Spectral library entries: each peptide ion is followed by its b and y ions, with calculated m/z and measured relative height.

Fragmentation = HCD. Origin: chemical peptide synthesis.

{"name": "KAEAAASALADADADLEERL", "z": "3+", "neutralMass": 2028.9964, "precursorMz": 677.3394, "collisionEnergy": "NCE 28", "peak_mz": [132.102,288.203,350.685,407.227,417.246,442.745,471.256,500.259,535.777,542.293,546.288,593.291,629.325,659.372,700.362,774.399,813.446,845.436,884.484,960.463,999.511,1031.500,1070.548,1146.527,1217.564], "rel_int": [36,11,13,38,20,19,8,18,10,22,45,12,15,38,100,56,59,50,28,50,20,17,8,21,11], "label": ["y1","y2","b8(2+)","b9(2+)","y3","b10(2+)","b5","b11(2+)","b12(2+)","b6","y4","b13(2+)","b7","y5","b8","y6","b9","y7","b10","y8","b11","y9","b12","y10","y11"]}

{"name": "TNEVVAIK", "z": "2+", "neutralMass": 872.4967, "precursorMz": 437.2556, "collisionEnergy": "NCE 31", "peak_mz": [147.113,216.098,260.197,331.234,345.140,430.302,444.209,529.371,658.413,772.456], "rel_int": [58,58,51,66,19,100,4,48,65,25], "label": ["y1","b2","y2","y3","b3","y4","b4","y5","y6","y7"]}

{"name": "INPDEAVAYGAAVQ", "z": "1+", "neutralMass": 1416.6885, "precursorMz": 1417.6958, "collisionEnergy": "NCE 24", "peak_mz": [246.145,317.182,445.241,569.257,608.304,640.294,679.341,739.362,778.409,810.399,849.446,973.463,978.489,1030.484,1101.521,1172.558,1190.569,1271.627], "rel_int": [2,1,3,2,28,9,41,32,9,51,5,82,2,26,65,100,37,92], "label": ["y2","y3","y5","b5","y6","b6","y7","b7","y8","b8","y9","b9","y10","b10","b11","b12","y12","b13"]}

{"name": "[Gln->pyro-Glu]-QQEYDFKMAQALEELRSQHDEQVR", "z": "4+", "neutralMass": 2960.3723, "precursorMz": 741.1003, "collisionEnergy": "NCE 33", "peak_mz": [175.119,240.098,369.140,392.191,402.246,531.289,532.204,546.945,570.624,577.787,634.329,646.315,647.231,698.850,718.829,723.367,763.371,772.390,783.351,794.299,810.733,819.913,855.432,865.087,908.101,911.433,919.461,954.980,998.465,1020.500,1053.435,1084.547,1124.472], "rel_int": [17,77,43,5,9,38,8,13,4,6,37,18,18,39,3,20,100,15,3,8,14,79,95,9,6,19,38,46,5,56,11,12,10], "label": ["y1","b2","b3","y6(2+)","y3","y4","b4","y13(3+)","y14(3+)","y9(2+)","y10(2+)","y5","b5","y11(2+)","b12(2+)","y18(3+)","y12(2+)","y19(3+)","b13(2+)","b6","y20(3+)","y13(2+)","y14(2+)","y21(3+)","y22(3+)","y7","y15(2+)","y16(2+)","y8","y17(2+)","b8","y18(2+)","b9"]}